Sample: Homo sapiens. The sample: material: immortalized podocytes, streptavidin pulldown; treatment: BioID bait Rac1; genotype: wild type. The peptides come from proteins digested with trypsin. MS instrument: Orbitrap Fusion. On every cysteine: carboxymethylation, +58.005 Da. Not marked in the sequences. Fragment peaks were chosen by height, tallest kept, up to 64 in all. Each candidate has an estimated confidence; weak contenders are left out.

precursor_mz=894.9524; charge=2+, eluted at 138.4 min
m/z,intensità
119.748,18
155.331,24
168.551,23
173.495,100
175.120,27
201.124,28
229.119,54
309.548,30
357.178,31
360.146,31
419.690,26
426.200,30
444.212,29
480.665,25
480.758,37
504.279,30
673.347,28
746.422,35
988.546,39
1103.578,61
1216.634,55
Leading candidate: (fo)-SLQSELDEINKELSR
Assignment confidence: 0.70
Other contenders: S(fo)LQSELDEINKELSR (confidence 0.15)
Protein: Occludin (OCLN, Q16625)
Organism: Homo sapiens
Measured neutral mass: 1787.890 Da
Annotated peaks under the best match: 175.120 y1 | 201.124 a2 | 229.119 b2 | 357.178 b3 | 426.200 b4-H2O | 444.212 b4 | 504.279 y4 | 673.347 y11++ | 746.422 y6 | 988.546 y8 | 1103.578 y9